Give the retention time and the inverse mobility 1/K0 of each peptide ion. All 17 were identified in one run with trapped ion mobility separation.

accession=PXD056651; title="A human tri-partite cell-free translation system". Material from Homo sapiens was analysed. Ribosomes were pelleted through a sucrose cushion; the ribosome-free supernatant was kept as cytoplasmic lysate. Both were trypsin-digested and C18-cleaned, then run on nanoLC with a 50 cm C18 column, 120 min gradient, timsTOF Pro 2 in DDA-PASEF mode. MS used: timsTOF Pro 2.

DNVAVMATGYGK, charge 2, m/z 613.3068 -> 1/K0 0.892, RT 46.3 min
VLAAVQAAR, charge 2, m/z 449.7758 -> 1/K0 0.777, RT 29.7 min
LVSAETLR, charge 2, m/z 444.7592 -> 1/K0 0.790, RT 33.2 min
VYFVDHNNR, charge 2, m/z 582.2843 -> 1/K0 0.873, RT 24.4 min
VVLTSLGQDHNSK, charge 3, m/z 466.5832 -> 1/K0 0.749, RT 33.1 min
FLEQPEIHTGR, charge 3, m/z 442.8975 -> 1/K0 0.749, RT 41.1 min
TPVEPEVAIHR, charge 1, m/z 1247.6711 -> 1/K0 1.547, RT 38.0 min
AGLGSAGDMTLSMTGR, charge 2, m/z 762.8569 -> 1/K0 0.994, RT 65.8 min
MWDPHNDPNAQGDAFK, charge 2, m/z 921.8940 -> 1/K0 1.108, RT 45.0 min
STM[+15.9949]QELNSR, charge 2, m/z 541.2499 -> 1/K0 0.842, RT 11.0 min
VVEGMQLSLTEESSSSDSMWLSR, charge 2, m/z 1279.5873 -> 1/K0 1.310, RT 91.1 min
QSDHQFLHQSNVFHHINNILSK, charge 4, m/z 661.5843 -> 1/K0 0.887, RT 57.4 min
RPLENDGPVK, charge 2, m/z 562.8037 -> 1/K0 0.847, RT 15.5 min
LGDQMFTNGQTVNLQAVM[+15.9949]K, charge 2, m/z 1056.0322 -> 1/K0 1.189, RT 75.4 min
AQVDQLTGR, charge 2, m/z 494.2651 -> 1/K0 0.821, RT 24.7 min
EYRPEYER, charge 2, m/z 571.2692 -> 1/K0 0.878, RT 16.3 min
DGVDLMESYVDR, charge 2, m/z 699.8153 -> 1/K0 0.979, RT 75.2 min